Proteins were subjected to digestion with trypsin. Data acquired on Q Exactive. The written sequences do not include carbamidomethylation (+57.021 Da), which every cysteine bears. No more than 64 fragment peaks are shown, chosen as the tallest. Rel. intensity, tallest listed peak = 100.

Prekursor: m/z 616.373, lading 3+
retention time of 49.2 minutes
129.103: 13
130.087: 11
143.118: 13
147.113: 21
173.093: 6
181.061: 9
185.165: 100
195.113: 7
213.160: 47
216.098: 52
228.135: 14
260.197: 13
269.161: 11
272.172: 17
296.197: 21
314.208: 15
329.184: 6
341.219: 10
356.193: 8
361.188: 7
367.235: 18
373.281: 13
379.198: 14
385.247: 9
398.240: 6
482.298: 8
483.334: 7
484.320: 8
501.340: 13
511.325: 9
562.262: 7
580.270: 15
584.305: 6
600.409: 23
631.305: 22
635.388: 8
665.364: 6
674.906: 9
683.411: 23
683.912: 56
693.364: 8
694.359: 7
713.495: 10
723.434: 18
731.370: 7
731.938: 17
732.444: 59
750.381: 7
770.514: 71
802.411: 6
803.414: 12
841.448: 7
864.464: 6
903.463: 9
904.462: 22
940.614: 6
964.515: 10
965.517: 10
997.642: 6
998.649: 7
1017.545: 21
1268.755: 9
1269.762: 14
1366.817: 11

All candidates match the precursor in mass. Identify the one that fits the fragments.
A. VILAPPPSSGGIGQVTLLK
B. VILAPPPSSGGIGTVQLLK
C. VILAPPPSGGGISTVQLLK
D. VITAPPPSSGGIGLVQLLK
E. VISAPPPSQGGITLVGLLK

D fits best. For the b and y ions, the match counts are 4 for A, 6 for B, 6 for C, 17 for D and 4 for E.

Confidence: 0.99
Explained peaks: 129.10: y1-H2O, 130.09: y1-NH3, 147.11: y1, 173.09: int(TA), 185.17: a2, 195.11: int(PP), 213.16: b2, 228.14: int(VQ), 260.20: y2, 296.20: b3-H2O, 314.21: b3, 341.22: int(LVQ), 367.24: b4-H2O, 373.28: y3, 379.20: int(PPPS), 385.25: b4, 398.24: int(GLVQ), 482.30: b5, 501.34: y4, 600.41: y5, 683.41: y14++, 713.50: y6, 731.94: y15++, 770.51: y7, 940.61: y9, 964.52: b11, 965.52: b11 isotope, 997.64: y10, 998.65: y10 isotope, 1268.76: y13